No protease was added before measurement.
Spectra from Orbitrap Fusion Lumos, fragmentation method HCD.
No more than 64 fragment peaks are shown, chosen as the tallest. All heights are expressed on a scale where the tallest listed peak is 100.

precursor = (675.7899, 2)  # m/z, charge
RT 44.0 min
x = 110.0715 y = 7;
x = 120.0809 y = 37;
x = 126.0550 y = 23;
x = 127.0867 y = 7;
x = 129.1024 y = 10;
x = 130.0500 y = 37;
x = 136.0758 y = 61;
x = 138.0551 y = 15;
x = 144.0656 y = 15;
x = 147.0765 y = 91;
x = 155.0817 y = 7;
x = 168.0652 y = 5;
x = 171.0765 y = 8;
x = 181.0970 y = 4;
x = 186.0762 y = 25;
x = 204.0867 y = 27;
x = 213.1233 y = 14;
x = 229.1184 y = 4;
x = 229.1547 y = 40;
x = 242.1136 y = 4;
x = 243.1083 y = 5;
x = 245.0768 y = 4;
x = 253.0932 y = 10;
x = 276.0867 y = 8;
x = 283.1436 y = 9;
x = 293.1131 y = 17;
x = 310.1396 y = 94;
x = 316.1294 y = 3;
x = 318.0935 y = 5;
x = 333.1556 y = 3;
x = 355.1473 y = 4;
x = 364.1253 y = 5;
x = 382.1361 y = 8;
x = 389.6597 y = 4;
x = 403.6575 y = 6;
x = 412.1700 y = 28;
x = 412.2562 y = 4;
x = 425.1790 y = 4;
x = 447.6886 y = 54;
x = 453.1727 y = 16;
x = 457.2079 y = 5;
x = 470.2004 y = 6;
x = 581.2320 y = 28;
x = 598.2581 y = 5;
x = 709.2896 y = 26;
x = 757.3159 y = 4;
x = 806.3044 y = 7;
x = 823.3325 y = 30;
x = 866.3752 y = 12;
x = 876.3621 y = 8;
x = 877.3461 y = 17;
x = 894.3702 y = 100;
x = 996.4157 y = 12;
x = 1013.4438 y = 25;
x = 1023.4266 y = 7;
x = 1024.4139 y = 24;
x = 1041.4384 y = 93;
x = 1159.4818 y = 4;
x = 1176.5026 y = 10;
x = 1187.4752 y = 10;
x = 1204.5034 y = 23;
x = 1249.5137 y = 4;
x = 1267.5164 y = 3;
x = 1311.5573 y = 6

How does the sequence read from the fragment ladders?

From precursor m/z 675.7899 and charge 2+, the neutral mass comes to 1349.565 Da.

y series, read from the C-terminus, beginning at water plus a proton (19.018):
y1 147.0765: +128.0587 = Q
y2 310.1396: +163.0631 = Y
y3 457.2079: +147.0683 = F
Between the last y ion and the whole peptide (MH+): 893.36 = an open gap

The b series is read from the N-terminus and starts from a proton (1.007):
b2 253.0932: +252.0859 = maybe D + H; order not shown
b3 382.1361: +129.0429 = E
b4 453.1727: +71.0366 = A
b5 581.2320: +128.0593 = Q
b6 709.2896: +128.0576 = Q
b7 823.3325: +114.0429 = N
b8 894.3702: +71.0377 = A
b9 1041.4384: +147.0682 = F
b10 1204.5034: +163.0650 = Y
From the final b ion to the whole peptide (MH+ minus water): 128.06 = Q

Reading, N- to C-terminus: (252.0859 Da)EAQQNAFYQ (unresolved stretches are given as masses).

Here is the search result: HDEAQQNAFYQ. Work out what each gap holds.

252.0859: HD, 252.086 by calculation
Whole peptide: calculated 1349.564 Da, measured 1349.565.

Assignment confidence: very high
Peak annotations:
147.0765,y(1)
310.1396,y(2)
457.2079,y(3)
253.0932,b(2)
382.1361,b(3)
453.1727,b(4)
581.2320,b(5)
709.2896,b(6)
355.1473,b(6)++
823.3325,b(7)
412.1700,b(7)++
894.3702,b(8)
447.6886,b(8)++
1041.4384,b(9)
1204.5034,b(10)
130.0500,y(1)-NH3
293.1131,y(2)-NH3
364.1253,b(3)-H2O
806.3044,b(7)-NH3
403.6575,b(7)-NH3++
876.3621,b(8)-H2O
877.3461,b(8)-NH3
1023.4266,b(9)-H2O
1024.4139,b(9)-NH3
1187.4752,b(10)-NH3
425.1790,a(4)
866.3752,a(8)
1013.4438,a(9)
1176.5026,a(10)
243.1083,internal QN
245.0768,internal DE
333.1556,internal NAF
110.0715,immonium H
120.0809,immonium F
136.0758,immonium Y